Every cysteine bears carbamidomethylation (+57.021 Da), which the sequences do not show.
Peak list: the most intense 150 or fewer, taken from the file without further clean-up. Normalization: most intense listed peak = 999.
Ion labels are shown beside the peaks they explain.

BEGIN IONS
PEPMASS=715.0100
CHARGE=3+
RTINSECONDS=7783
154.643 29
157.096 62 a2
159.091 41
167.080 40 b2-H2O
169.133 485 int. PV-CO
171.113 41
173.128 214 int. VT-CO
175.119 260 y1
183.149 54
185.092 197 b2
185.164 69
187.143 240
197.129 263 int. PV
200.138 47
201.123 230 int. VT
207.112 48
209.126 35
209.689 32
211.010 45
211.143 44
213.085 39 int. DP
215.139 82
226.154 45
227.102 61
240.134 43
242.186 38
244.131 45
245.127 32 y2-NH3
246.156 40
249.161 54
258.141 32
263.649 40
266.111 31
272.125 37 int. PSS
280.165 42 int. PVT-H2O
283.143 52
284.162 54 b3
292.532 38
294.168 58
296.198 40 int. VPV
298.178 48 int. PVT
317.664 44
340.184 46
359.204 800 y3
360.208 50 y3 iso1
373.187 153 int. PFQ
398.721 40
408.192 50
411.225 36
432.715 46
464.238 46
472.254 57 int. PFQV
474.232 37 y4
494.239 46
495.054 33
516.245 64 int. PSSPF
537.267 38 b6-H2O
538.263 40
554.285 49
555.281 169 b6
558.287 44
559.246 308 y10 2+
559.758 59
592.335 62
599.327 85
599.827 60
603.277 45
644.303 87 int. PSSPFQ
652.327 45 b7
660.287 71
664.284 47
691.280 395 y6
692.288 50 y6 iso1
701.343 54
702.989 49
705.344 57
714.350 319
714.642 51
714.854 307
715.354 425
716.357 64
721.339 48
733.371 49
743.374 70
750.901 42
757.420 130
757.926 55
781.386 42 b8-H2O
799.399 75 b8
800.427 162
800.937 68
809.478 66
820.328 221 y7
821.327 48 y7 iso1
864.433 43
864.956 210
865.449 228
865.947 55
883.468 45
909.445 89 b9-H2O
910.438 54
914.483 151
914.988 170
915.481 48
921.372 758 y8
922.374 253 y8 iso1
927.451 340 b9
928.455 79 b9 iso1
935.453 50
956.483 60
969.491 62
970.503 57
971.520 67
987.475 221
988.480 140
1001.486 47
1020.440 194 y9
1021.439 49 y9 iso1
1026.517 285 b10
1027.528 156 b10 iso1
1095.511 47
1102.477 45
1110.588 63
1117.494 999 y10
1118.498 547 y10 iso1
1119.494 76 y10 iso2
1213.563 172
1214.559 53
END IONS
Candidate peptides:
1. SPVPSSPFQVPVTEGCDPSR: high, 99%
Molecular formula: C92H143N25O32S | Mass error: +1.4 ppm | Cleavages seen: 14 of 19 | Source protein: Filamin-A (FLNA, P21333) | Measured neutral mass: 2142.008 Da | Order not fixed by the main ion series: S1-P2, P4-S6, G15-C16, P18-S19

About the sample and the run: Biological source: Homo sapiens. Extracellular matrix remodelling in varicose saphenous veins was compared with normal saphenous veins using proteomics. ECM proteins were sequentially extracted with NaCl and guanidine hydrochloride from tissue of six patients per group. Conditions of this sample: material: saphenous vein tissue; clinical group: varicose vein; extract: 4 M guanidine hydrochloride extract. MS/MS fragmentation: HCD.